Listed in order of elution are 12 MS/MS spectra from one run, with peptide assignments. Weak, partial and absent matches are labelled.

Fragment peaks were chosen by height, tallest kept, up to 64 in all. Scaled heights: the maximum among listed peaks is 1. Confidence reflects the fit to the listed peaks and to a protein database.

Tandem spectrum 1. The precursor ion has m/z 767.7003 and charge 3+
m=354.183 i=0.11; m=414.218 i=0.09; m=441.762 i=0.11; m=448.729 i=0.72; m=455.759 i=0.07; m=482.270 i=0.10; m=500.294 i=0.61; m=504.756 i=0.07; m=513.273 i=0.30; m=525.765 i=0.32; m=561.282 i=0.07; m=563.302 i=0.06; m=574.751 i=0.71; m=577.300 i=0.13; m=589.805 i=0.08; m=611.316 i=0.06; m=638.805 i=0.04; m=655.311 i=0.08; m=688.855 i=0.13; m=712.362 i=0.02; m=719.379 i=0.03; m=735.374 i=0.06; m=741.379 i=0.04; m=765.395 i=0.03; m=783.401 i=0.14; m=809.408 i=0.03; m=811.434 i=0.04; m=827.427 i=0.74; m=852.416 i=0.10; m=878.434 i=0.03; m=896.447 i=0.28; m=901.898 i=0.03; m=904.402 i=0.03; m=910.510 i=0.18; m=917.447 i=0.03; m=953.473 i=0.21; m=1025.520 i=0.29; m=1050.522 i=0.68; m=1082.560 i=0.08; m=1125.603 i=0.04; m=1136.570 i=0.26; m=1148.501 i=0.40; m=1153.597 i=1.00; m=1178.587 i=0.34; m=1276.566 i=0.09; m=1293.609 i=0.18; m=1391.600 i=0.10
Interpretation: KNQKPSQVNGAPGS(+79.97)PTEPAGQK isolated at M+1 [strong]
Stretches of unproven order: K1-Q7, G10-A11, P12-S14, P15-K22
Fragment annotation: y8 = 827.43, y9-H3PO4++ = 448.73, y11++ = 574.75, y11-H3PO4 = 1050.52, y11 = 1148.50, y13-H3PO4 = 1178.59, y11-H3PO4++ = 525.77, y9-H3PO4 = 896.45, y10-H3PO4 = 953.47, b8 = 910.51, b4-NH3 = 482.27, y18-H3PO4++ = 852.42, y8++ = 414.22, y13 = 1276.57, b8++ = 455.76, y12-H3PO4++ = 561.28, y6-H2O = 611.32, b7 = 811.43, y8-H2O = 809.41, y7-H2O = 712.36

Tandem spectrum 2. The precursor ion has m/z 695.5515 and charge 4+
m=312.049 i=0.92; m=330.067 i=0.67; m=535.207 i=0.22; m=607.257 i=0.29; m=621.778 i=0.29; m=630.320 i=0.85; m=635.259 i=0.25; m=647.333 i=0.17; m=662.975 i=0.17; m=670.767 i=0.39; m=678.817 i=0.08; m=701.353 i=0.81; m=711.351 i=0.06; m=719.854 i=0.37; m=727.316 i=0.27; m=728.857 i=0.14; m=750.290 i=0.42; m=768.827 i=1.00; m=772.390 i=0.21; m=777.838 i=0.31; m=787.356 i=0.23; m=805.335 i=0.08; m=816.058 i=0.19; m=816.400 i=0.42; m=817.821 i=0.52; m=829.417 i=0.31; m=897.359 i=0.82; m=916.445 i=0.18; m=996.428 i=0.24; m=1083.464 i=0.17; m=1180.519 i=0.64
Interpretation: S(+79.97)RS(+79.97)HTSEGAHLDITPNSGAAGNSAGPK [very weak]; else S(+79.97)RSHTS(+79.97)EGAHLDITPNSGAAGNSAGPK [very weak]; else SRS(+79.97)HTS(+79.97)EGAHLDITPNSGAAGNSAGPK [very weak]; else SRSHT(+79.97)S(+79.97)EGAHLDITPNSGAAGNSAGPK [very weak]
Fragment annotation, assuming the first: y7 = 630.32, y8 = 701.35, b14-H2O++ = 817.82, b12-H3PO4++ = 670.77, y16-H2O++ = 719.85, y10 = 829.42, b14-H3PO4++ = 777.84, b13-H3PO4++ = 727.32, y9 = 772.39, y11 = 916.45, y16++ = 728.86

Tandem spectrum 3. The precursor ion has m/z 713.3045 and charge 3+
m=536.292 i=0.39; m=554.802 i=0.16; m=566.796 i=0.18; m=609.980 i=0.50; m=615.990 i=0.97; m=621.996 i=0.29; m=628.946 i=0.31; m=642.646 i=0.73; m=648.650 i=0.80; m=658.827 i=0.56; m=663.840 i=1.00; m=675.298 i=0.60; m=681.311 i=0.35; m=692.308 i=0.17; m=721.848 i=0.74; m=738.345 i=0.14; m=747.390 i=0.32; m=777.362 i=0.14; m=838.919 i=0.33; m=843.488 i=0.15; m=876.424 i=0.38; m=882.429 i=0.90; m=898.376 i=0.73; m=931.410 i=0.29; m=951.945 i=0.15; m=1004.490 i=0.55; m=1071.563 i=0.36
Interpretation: M(+15.99)ESSFGS(+79.97)PSKQESSESLPK [strong]
Source protein: Activating transcription factor 7-interacting protein 1 (ATF7IP, Q6VMQ6)
Stretches of unproven order: M1-E2, S3-S7, P8-S9, S13-K19
Fragment annotation: y17-H3PO4++ = 882.43, y14-H3PO4++ = 721.85, y12++ = 658.83, y9 = 1004.49, y8 = 876.42, y16-H3PO4++ = 838.92, y7 = 747.39, y17++ = 931.41, y10++ = 566.80

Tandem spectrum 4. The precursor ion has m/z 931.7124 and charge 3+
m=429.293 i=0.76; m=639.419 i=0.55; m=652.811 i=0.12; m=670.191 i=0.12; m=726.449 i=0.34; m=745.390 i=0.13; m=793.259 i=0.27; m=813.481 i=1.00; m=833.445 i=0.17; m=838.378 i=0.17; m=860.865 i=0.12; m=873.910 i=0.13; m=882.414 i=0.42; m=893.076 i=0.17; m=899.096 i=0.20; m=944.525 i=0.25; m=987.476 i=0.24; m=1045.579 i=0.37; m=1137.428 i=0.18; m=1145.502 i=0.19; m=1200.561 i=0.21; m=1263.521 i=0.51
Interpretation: LDSSEM(+15.99)DHS(+79.97)ENEDYTMSSPLPGKK [very weak]; else LDSS(+79.97)EM(+15.99)DHSENEDYTMSSPLPGKK [very weak]; else LDS(+79.97)SEM(+15.99)DHSENEDYTMSSPLPGKK [very weak]
Source protein: Sister chromatid cohesion protein PDS5 homolog B (PDS5B, Q9NTI5)
Fragment annotation, assuming the first: y8 = 813.48, y6 = 639.42, y10 = 1045.58, y7 = 726.45, b13++ = 793.26, y9 = 944.53

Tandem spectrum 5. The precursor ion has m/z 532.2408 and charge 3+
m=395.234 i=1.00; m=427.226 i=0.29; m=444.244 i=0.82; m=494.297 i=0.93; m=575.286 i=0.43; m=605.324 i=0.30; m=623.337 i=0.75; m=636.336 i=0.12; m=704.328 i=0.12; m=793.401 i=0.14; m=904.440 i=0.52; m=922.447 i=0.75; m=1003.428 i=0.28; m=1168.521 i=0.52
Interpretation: KTVDMES(+79.97)TEVFTK [strong]
Source protein: Alpha-S2-casein (CSN1S2, P02663)
Stretches of unproven order: K1-D4, S7-T8, F11-K13
Fragment annotation: y3 = 395.23, y4 = 494.30, b4 = 444.24, y5 = 623.34, y8-H3PO4 = 922.45, y10-H3PO4 = 1168.52, b5 = 575.29, y5-H2O = 605.32, b9-H3PO4 = 1003.43, y7-H3PO4 = 793.40, b6 = 704.33

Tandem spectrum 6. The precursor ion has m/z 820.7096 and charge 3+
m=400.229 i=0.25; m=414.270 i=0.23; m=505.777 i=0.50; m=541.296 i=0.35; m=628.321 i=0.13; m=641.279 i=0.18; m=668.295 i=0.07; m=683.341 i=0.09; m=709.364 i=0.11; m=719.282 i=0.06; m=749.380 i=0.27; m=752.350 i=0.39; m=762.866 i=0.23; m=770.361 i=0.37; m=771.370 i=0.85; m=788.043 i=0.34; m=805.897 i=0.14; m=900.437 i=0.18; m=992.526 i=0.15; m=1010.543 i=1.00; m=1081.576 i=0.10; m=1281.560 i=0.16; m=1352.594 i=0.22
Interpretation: KPGDGEVS(+79.97)PSTEDAPFQHSPLGK [weak]
Fragment annotation: y9 = 1010.54, y9++ = 505.78, b8-H3PO4 = 752.35, y10++ = 541.30, precursor-H3PO4+++ = 788.04, y4 = 414.27, b14-H3PO4 = 1352.59, b13-H3PO4++ = 641.28, b13-H3PO4 = 1281.56, y9-H2O = 992.53, y15++ = 805.90, y10 = 1081.58, b7 = 683.34

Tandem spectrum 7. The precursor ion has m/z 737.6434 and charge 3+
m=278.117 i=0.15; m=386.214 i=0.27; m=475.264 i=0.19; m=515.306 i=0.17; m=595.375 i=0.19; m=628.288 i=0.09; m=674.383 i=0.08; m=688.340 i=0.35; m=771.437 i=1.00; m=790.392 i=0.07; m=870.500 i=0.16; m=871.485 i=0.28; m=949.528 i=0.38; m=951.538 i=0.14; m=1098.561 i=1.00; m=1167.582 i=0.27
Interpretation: SAYQEYDS(+79.97)DSDVPEELKR [very weak]; else SAYQEYDSDS(+79.97)DVPEELKR [very weak]; else S(+79.97)AYQEYDSDSDVPEELKR [very weak]; else SAY(+79.97)QEYDSDSDVPEELKR [very weak]
Fragment annotation, assuming the first: y6 = 771.44, y6++ = 386.21, y7 = 870.50, y5 = 674.38

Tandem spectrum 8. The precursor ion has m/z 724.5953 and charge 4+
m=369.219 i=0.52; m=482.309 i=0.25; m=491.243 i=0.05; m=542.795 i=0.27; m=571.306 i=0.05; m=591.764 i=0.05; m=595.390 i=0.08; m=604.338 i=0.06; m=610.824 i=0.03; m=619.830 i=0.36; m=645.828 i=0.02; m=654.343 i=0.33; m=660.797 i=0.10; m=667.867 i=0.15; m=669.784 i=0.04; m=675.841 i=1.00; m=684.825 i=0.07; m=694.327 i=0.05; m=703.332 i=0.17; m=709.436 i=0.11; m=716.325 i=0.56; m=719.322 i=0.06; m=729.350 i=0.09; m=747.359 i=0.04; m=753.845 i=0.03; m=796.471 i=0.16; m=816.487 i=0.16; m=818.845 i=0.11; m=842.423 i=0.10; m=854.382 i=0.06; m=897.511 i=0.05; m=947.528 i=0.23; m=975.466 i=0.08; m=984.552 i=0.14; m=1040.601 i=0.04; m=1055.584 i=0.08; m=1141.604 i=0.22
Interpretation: TVSS(+79.97)PPTS(+79.97)PRPGSAATVSASTSNIIPPR [very weak]; else TVSS(+79.97)PPTSPRPGS(+79.97)AATVSASTSNIIPPR [very weak]; else TVSS(+79.97)PPTSPRPGSAATVS(+79.97)ASTSNIIPPR [very weak]; else T(+79.97)VSS(+79.97)PPTSPRPGSAATVSASTSNIIPPR [very weak]
Fragment annotation, assuming the first: y3 = 369.22, y4 = 482.31, y7 = 796.47, y9 = 984.55, b16-H2O++ = 818.85, y6 = 709.44, y5 = 595.39, y10 = 1055.58, y8 = 897.51

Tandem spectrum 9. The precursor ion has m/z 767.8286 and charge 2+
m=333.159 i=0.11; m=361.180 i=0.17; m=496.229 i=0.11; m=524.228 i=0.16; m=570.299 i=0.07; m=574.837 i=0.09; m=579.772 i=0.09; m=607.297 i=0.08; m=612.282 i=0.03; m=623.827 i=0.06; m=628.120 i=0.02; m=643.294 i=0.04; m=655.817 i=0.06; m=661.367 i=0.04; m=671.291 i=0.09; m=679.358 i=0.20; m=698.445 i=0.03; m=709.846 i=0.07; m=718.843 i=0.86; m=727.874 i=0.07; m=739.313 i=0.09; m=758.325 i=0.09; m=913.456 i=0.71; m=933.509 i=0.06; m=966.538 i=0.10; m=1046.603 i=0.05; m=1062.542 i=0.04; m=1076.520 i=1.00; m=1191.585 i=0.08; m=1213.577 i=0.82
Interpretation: GS(+79.97)PHYFSPFRPY [very strong]
Source protein: Serine/arginine-rich splicing factor 9 (SRSF9, Q13242)
Stretches of unproven order: F6-S7, P8-Y12
Fragment annotation: y8 = 1076.52, precursor-H3PO4++ = 718.84, y9 = 1213.58, y7 = 913.46, y5 = 679.36, b5-H3PO4 = 524.23, b10-H3PO4++ = 579.77, y11++ = 739.31, b6-H3PO4 = 671.29, b7-H3PO4 = 758.33, y9++ = 607.30, y10++ = 655.82

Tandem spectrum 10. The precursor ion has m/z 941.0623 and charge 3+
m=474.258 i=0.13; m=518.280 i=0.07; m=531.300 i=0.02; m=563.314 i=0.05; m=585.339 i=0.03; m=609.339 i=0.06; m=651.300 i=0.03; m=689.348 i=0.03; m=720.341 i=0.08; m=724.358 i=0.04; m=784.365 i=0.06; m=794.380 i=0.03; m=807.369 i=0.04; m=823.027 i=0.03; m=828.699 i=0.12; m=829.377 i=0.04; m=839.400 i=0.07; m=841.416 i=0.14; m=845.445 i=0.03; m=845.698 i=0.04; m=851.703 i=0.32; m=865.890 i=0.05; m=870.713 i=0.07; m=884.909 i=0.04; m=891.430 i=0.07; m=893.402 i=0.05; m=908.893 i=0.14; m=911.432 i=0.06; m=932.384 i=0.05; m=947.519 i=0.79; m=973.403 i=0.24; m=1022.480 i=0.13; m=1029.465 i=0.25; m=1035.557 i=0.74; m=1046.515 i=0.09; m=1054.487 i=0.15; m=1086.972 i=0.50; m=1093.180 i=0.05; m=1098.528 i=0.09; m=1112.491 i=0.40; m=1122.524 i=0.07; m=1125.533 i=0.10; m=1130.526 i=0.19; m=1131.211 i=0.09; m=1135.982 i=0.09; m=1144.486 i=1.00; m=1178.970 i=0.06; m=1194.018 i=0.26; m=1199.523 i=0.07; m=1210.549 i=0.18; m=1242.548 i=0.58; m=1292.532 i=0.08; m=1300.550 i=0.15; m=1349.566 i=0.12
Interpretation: LGS(+79.97)PVDNLEDM(+15.99)DRDDLTDDSVFTR [strong]
Source protein: Zinc finger protein 318 (ZNF318, Q5VUA4)
Stretches of unproven order: L1-S3, N7-L8, D10-D12, R13-T17, S20-R24
Fragment annotation: y19++ = 1144.49, y21++ = 1242.55, y18++ = 1086.97, y19-CH4SO++ = 1112.49, y20++ = 1194.02, y16++ = 973.40, y21-CH4SO++ = 1210.55, y15++ = 908.89, b10-H3PO4 = 1022.48, y21+++ = 828.70, y19-NH3++ = 1135.98, y12++ = 720.34, y7 = 839.40, y5 = 609.34, b16-H2O++ = 932.38, y6 = 724.36

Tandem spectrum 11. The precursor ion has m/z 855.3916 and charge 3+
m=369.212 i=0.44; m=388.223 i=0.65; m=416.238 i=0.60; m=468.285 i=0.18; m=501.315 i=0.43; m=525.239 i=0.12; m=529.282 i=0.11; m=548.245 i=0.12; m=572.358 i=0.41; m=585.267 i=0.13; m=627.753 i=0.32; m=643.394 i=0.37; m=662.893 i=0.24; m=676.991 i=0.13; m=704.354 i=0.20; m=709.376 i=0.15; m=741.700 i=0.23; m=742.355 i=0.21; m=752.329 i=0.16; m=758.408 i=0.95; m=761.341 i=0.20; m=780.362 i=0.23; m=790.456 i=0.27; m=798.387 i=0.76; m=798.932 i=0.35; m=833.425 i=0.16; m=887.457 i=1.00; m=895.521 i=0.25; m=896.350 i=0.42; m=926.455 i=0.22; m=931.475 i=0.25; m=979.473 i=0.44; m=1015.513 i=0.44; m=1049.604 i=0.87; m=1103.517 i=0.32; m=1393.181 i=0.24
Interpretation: LSAITM(+15.99)ALQYGS(+79.97)ESEEDAALAAAR [moderate]; else LSAITM(+15.99)ALQYGSES(+79.97)EEDAALAAAR [very weak]; else LSAITM(+15.99)ALQY(+79.97)GSESEEDAALAAAR [very weak]
Source protein: Protein polybromo-1 (PBRM1, Q86U86)
Fragment annotation, assuming the first: y9 = 887.46, y8 = 758.41, y4 = 388.22, y5 = 501.32, y6 = 572.36, y7 = 643.39, y11 = 1103.52, y15-H3PO4++ = 761.34, b7 = 704.35, b5-H2O = 468.29

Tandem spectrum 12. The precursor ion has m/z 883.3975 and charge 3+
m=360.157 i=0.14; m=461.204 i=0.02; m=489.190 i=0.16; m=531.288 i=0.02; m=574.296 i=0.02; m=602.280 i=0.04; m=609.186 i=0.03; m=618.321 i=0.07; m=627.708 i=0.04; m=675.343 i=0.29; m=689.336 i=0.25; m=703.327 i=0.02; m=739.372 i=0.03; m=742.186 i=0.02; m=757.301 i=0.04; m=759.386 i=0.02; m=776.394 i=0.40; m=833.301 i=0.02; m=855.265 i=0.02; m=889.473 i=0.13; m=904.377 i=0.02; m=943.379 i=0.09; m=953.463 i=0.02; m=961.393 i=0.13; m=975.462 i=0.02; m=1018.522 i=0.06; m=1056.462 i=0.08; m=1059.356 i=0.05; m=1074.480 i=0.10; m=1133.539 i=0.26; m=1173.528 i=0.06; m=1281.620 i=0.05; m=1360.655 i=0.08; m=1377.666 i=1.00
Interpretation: S(+79.97)ESNEDLFGLVPFDEITGSQQQK [weak]; else SES(+79.97)NEDLFGLVPFDEITGSQQQK [weak]
Source protein: BMP-2-inducible protein kinase (BMP2K, Q9NSY1)
Fragment annotation, assuming the first: y12 = 1377.67, y7 = 776.39, y6 = 675.34, y10 = 1133.54, y12++ = 689.34, internal PFD = 360.16, y8 = 889.47, b9-H3PO4 = 961.39, b10-H3PO4 = 1074.48, y12-NH3 = 1360.66, y5 = 618.32, y9 = 1018.52, b11-H3PO4 = 1173.53, b9 = 1059.36, b7-H3PO4 = 757.30, internal PFDEI = 602.28, internal PFDEIT = 703.33, y4 = 531.29, b6 = 742.19, b8-H3PO4 = 904.38, b7 = 855.27

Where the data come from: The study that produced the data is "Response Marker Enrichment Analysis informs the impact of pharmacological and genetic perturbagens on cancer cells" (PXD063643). The sample derives from Homo sapiens. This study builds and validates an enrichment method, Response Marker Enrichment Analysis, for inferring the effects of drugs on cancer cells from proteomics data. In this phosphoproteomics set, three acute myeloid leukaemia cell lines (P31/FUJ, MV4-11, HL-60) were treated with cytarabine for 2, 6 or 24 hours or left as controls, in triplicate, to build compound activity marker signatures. Recorded for this sample: strain: P31/FUJ; material: acute myeloid leukaemia cell line cells; health: acute myeloid leukaemia; treatment: cytarabine; dose: 2 µM; time: 6 h; extract: phosphopeptide enrichment (TiO2). The proteins had been digested by trypsin. Measured on Q Exactive.